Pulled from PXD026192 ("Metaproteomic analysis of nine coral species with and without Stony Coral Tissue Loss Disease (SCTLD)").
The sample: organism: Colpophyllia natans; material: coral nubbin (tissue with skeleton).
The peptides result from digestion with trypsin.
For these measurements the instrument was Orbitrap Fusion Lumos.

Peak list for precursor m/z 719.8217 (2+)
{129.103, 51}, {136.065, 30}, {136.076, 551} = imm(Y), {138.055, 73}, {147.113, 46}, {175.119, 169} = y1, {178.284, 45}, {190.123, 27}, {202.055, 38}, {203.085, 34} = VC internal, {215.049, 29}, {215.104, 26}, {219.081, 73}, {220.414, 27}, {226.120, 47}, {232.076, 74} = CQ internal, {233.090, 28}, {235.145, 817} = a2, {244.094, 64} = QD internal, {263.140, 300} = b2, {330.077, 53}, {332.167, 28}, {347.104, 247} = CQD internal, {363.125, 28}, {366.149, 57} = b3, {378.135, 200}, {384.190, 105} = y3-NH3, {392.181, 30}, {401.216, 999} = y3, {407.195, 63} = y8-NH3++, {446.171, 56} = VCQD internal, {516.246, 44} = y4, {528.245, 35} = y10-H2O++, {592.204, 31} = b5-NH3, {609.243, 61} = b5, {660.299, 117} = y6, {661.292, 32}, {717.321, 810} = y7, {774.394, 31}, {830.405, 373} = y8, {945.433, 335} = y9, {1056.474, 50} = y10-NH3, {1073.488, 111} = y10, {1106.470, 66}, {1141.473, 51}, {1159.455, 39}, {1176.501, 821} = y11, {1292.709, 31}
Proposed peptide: YVCQDIGGSDPER, 99%
Modifications: none | Monoisotopic mass: 1437.6194 Da | Error: +6.5 ppm | Bond coverage: 9 of 12 | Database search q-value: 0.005